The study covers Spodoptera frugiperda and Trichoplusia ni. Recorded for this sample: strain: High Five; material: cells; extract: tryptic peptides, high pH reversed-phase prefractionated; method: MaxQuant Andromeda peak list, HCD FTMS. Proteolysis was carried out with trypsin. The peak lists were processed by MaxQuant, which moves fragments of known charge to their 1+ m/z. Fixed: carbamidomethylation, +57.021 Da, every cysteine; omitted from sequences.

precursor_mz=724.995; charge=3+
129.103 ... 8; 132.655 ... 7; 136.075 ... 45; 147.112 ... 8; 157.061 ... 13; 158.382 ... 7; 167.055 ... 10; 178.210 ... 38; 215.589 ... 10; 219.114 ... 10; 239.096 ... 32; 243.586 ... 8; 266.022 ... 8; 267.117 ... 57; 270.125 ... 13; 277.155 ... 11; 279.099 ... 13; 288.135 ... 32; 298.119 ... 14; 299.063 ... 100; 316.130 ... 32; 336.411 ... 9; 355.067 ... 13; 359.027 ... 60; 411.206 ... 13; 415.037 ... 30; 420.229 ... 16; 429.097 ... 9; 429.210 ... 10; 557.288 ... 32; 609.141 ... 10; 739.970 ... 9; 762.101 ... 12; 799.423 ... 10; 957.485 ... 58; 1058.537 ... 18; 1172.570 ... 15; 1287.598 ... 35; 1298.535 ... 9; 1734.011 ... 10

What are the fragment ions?
y1-H2O = 129.103; immonium Y = 136.075; y1 = 147.112; a2 = 288.135; b2-H2O = 298.119; b2 = 316.130; b3-H2O = 411.206; y3 = 420.229; b3 = 429.210; y4 = 557.288; y6 = 799.423; y8 = 957.485; y9 = 1058.537; y10 = 1172.570; y11 = 1287.598

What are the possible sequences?
EWLYMYDNTGTEIHCIK (secure, 99%)

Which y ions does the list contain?
y1, y3, y4, y6, y8, y9, y10 and y11.

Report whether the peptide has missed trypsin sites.
Missed cleavages: none.